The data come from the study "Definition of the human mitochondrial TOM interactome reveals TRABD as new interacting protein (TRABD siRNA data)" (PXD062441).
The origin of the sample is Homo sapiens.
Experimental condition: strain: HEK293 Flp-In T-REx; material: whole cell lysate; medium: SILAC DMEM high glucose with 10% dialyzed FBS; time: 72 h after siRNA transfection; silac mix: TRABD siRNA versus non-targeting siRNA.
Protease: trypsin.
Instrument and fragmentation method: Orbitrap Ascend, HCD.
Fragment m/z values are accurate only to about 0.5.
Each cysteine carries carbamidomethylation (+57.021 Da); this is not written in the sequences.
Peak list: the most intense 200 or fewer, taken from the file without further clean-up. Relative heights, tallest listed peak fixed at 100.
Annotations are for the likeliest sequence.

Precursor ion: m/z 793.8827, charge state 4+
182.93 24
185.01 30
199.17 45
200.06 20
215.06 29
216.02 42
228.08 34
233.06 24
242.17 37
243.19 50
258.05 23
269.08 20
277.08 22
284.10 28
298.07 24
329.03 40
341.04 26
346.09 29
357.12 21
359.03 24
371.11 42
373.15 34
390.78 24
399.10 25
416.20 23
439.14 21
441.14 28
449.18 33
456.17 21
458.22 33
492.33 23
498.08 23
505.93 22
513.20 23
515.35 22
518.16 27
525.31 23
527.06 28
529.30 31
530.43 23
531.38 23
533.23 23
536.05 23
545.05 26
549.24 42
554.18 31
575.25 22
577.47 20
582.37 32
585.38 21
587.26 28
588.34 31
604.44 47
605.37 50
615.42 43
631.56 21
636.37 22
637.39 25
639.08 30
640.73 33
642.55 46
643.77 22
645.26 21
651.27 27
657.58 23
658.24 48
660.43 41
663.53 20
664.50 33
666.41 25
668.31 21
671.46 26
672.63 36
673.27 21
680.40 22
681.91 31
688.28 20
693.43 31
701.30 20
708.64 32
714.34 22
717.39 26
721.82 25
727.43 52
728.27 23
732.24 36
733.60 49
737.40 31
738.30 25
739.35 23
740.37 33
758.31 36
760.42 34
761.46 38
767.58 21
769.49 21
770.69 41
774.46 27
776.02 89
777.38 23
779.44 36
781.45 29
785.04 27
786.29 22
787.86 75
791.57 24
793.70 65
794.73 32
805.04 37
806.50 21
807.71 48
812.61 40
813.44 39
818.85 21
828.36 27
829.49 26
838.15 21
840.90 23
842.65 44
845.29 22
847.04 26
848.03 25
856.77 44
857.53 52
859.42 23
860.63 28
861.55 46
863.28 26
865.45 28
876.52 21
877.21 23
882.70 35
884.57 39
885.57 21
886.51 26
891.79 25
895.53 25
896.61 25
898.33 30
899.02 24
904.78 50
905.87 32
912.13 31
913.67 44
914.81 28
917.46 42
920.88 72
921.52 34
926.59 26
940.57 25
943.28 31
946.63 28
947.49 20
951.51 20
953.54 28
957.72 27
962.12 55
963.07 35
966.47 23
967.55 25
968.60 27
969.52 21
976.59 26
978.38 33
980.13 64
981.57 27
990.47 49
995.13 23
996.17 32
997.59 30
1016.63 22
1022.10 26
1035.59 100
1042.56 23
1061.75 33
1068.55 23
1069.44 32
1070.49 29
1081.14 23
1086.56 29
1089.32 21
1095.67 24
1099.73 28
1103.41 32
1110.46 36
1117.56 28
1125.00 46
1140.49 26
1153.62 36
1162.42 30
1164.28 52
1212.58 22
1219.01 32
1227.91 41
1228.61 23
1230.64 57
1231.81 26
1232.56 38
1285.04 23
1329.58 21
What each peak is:
y1: 185.01
b2: 216.02
b4: 458.22
y6: 604.44
b5: 605.37
y14(2+): 769.49
y15(2+): 805.04
y16(2+): 861.55
y18(2+): 962.12
y19(2+): 1035.59
y20(2+): 1099.73
y10: 1117.56
y21(2+): 1164.28
b21(2+): 1227.91
y11: 1230.64
y11 iso1: 1231.81
y12: 1329.58
Peptide: TNLEFLQEQFNSIAAHVLHCTDSGFGAR[Label:13C(6)15N(4)]
How sure: 0.99
Modifications: a heavy SILAC label on R28; Chemical formula: C132[13C]6H208N36[15N]4O44S; Monoisotopic mass: 3171.5072 Da; Backbone bonds with an ion: 16 of 27; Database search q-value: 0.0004; Order not fixed by the main ion series: T1-N2, L3-E4, L6-Q7, N11-S12, A15-H16, H19-T21, S23-A27